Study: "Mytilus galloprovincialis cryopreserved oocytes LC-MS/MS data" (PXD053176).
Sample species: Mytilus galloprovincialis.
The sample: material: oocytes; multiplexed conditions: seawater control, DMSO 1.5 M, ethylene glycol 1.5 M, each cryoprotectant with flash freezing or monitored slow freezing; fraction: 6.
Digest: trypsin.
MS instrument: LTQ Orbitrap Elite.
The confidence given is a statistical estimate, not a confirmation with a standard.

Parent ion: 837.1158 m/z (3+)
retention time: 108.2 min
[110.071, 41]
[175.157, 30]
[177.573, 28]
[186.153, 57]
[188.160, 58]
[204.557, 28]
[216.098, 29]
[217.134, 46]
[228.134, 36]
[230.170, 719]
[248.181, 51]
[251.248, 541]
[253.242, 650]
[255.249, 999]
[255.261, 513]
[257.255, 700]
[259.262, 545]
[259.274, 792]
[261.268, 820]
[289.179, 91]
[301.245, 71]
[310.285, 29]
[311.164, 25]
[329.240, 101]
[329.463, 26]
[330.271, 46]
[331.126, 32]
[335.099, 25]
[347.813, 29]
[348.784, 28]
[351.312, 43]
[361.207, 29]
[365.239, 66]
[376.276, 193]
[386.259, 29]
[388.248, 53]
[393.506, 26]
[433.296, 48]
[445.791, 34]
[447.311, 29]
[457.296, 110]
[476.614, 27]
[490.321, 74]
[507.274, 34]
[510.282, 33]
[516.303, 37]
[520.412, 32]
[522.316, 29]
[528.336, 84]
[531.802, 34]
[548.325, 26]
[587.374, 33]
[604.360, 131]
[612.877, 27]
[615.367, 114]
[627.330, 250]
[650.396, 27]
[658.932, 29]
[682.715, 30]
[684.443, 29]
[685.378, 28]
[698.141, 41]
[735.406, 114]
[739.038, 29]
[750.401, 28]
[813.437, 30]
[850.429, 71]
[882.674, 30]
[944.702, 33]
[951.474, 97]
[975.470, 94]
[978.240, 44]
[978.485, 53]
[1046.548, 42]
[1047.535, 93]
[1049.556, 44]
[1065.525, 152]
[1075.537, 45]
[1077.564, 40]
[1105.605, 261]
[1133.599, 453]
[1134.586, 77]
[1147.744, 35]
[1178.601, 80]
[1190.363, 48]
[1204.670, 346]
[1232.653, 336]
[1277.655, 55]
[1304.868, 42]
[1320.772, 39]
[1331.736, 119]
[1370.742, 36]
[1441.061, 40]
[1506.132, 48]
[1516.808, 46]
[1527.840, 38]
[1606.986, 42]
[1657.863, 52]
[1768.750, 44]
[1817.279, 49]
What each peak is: 376.276: y1, 490.321: y2, 604.360: y3, 735.406: y4, 850.429: y5, 951.474: y6, 1065.525: y7, 1178.601: y8, 1277.655: y9, 684.443: b2, 510.282: b5^2+, 1133.599: b6, 1232.653: b7, 1331.736: b8, 1105.605: a6, 1204.670: a7, 230.170: whole tag
Top candidate: [TMT6plex]-K[TMT6plex]N[Ammonia-loss]GDYNVVINTDMNNK[TMT6plex], 70%; alternatively another sequence or form, 30%